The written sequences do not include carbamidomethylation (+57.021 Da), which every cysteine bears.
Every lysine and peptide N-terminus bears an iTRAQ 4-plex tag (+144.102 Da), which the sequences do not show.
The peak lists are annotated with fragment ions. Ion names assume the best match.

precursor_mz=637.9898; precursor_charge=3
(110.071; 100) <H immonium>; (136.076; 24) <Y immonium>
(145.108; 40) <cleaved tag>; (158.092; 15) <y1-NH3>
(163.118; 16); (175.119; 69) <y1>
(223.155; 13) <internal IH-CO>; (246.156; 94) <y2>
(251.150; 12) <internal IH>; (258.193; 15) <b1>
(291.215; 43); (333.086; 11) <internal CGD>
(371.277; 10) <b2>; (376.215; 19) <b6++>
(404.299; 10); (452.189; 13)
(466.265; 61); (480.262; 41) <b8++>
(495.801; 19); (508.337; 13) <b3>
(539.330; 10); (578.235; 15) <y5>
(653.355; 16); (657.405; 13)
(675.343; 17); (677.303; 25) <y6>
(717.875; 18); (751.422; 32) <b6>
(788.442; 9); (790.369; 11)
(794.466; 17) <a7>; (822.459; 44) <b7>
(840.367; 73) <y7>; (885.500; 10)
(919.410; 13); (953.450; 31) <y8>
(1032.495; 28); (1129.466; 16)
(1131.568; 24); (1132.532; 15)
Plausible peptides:
- LIHEGGAHIYVCGDAR (confidence 0.99)
Elemental formula: C80[13C]3H130N25[15N]O24S
Precursor mass error: -3.5 ppm
Cleavages seen: 11 of 15
Species: Mus musculus
Precursor neutral mass: 1910.948 Da

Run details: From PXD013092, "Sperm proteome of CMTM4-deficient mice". The sample derives from Mus musculus. Sample conditions: material: sperm; itraq mix: Cmtm4 knockout and wild type. Proteolytic enzyme: trypsin. The peptides were measured on Q Exactive.